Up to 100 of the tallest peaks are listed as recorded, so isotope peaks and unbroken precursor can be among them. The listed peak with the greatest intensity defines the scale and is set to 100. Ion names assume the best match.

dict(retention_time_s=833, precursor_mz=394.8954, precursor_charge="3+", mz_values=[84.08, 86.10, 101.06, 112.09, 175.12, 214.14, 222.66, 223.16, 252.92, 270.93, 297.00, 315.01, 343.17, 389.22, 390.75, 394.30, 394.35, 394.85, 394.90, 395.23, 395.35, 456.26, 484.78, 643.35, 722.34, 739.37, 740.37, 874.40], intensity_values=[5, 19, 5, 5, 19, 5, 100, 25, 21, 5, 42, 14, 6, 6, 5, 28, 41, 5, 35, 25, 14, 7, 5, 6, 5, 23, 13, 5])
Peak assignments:
ion	m/z
immonium L/I	86.10
immonium R-17	112.09
y1	175.12
y3-17^2	214.14
y3^2	222.66
y3^2 M+1	223.16
b3	343.17
parent-17^3	389.22
b4	456.26
b7-17	722.34
b7	739.37
b7 M+1	740.37
Candidate: RGEIPADLRR
Match confidence: 0.90
Mods: none
Formula: C49H87N19O15
Calculated mass: 1181.6629 Da
Mass error: +1.2 ppm
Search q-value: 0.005
From protein: NSFL1 cofactor p47 (nsfl1c.L, Q7ZYT4)
Protein positions: 215-224
Residues whose order the peaks leave open: R1-E3, P5-D7, L8-R9

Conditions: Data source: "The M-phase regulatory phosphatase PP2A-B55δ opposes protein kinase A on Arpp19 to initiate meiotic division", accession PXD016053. The sample originates from Xenopus laevis. The study asks which phosphatase dephosphorylates Arpp19 at serine 109 to release Xenopus oocytes from prophase arrest in response to progesterone, and identifies PP2A-B55δ. Proteomic analysis by LC-MS/MS was used in support of this work. Enzyme used for proteolysis: trypsin. The peptides were measured on Q Exactive Plus.